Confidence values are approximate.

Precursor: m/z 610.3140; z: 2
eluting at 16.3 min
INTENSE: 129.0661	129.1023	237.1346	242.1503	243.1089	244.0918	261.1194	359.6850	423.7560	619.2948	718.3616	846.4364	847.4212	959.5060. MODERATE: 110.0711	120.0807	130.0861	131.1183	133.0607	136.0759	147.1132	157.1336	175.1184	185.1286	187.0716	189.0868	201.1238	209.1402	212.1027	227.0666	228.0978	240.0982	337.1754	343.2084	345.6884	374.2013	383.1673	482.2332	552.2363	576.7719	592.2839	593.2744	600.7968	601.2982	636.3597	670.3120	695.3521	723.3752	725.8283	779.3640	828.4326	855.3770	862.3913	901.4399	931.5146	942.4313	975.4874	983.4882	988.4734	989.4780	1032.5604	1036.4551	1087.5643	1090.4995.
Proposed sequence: HVPGGGNVQIQN
ID confidence: high, 99%
PTMs: none
Elemental formula: C51H82N18O17
Calculated mass: 1218.6105 Da
Share of listed intensity explained: 38%
Backbone bonds with an ion: 6 of 11
From protein: Microtubule-associated protein 4 (Map4, P27546)
Position in protein: 989-1000
Specificity: one end was not made by the enzyme
Residues the ladder does not order: H1-V2, P3-N7
Annotation: 110.0711: imm H, 133.0607: y1, 209.1402: a2, 212.1027: internal-PGG, 237.1346: b2, 243.1089: y2-H2O, 244.0918: y2-NH3, 261.1194: y2, 359.6850: b8^2, 374.2013: y3, 383.1673: internal-PGGGN, 482.2332: internal-PGGGNV, 619.2948: b7, 718.3616: b8, 931.5146: a10, 959.5060: b10, 983.4882: y10, 1087.5643: b11

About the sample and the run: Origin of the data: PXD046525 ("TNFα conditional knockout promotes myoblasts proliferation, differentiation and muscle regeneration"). Taxonomy: Mus musculus. Recorded for this sample: material: primary myoblasts; genotype: floxed control (Tnf flox); time: 2 days differentiation; extract: cytoplasmic protein fraction. Proteins were proteolysed with trypsin. The measurements used Orbitrap Exploris 480 as the mass spectrometer and HCD for fragmentation.